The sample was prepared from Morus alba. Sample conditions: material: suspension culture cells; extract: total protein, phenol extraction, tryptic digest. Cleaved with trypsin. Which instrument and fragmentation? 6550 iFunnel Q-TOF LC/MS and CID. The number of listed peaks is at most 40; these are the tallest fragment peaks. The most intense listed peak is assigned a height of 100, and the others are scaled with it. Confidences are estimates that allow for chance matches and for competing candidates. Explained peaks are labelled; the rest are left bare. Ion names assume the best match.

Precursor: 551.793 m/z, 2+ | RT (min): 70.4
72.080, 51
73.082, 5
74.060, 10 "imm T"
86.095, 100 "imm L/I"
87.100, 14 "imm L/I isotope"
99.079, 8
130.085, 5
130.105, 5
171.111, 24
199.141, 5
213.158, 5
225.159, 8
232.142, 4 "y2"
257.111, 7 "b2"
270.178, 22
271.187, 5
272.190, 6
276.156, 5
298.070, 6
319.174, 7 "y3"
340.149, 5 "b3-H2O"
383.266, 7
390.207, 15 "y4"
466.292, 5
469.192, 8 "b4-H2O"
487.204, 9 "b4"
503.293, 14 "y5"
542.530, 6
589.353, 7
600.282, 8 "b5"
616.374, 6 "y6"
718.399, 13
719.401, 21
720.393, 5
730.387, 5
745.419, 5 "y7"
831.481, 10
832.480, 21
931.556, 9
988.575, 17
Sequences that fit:
1. [+27.9949]-DITELIASGR - 85%
2. none of these - 15%
PTMs: formylation on the N-terminus
Theoretical neutral mass: 1101.5666 Da
Explained intensity: 43%
Bonds covered: 7 of 9
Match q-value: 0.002
Protein match: 60S acidic ribosomal protein P2B (L484_009000, W9QTA2)
Stretches of unproven order: D1-I2, G9-R10